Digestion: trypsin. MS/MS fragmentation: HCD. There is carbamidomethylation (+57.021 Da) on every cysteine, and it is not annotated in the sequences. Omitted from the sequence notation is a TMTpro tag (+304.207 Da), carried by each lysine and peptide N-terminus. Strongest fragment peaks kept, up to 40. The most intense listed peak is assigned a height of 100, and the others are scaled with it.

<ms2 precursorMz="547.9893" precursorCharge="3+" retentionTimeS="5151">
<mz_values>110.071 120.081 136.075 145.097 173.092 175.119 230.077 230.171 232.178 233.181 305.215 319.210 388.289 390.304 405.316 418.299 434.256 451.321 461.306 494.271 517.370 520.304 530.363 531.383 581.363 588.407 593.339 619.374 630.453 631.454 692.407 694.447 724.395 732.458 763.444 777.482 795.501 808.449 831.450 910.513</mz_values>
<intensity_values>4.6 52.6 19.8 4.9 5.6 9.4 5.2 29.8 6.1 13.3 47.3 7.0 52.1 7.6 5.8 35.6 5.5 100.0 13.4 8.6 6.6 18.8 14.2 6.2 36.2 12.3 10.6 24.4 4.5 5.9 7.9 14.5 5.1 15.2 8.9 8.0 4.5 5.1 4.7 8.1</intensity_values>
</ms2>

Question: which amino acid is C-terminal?
Arginine [R].

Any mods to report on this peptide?
No, nothing to report.

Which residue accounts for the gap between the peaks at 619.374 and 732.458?
The gap amounts to 113.084; the matching residue is leucine or isoleucine (L/I) at residue mass 113.084.

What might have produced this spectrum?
{"SQVLFAVVFTAR": 0.90}

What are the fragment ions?
imm. F (120.081) | y(1) (175.119) | cleaved tag (305.215) | y(4) (494.271) | b(2) (520.304) | y(5) (593.339) | b(3) (619.374) | y(6) (692.407) | b(4) (732.458) | y(7) (763.444) | y(8) (910.513)

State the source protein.
ER lumen protein-retaining receptor 1 (KDELR1, P24390), residues 36 to 47.

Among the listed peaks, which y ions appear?
y1, y4, y5, y6, y7 and y8.

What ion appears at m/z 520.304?
That peak, m/z 520.304, is b(2): the first 2 residues (SQ), charge 1+.